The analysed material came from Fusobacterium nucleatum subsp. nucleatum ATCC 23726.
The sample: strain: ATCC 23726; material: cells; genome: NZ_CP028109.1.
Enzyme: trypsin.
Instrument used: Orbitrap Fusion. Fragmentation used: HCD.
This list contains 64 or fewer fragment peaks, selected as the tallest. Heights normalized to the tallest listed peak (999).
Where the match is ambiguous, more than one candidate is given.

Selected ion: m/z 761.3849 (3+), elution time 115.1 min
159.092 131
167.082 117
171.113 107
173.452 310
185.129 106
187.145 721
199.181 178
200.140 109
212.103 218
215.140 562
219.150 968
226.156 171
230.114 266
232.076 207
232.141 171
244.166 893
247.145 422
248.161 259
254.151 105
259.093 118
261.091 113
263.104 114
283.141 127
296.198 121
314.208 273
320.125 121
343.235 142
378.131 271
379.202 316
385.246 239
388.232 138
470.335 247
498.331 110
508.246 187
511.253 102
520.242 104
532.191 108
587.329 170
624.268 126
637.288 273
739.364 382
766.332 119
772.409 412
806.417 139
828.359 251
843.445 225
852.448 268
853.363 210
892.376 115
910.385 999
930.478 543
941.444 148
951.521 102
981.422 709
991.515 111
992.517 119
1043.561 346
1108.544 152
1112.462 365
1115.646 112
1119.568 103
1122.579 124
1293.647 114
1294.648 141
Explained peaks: 187.15: a2; 215.14: b2; 226.16: y2-H2O; 244.17: y2; 296.20: b3-H2O; 314.21: b3; 343.24: y3; 385.25: b4; 470.34: a5; 498.33: b5; 991.52: y9; 992.52: y9 13C; 1119.57: y10
Candidates:
- TLVAIMENYQQEDGSFLVPK [90%]
Theoretical neutral mass: 2281.1300 Da
Precursor error: +1.2 ppm
Intensity explained: 24%
Bond coverage: 8 of 19
Taxon: Fusobacterium nucleatum
Residues the ladder does not order: T1-L2, M6-Q10, E12-L17, P19-K20
Likely also present: FVFDDFGLTQMAGSEEEMTK [z=3] - 247.15: b2; 248.16: y2; 379.20: y3; 508.25: y4; 624.27: b5; 637.29: y5; 766.33: y6; 828.36: b7; 853.36: y7; 910.39: y8; 941.44: b8; 981.42: y9; 1112.46: y10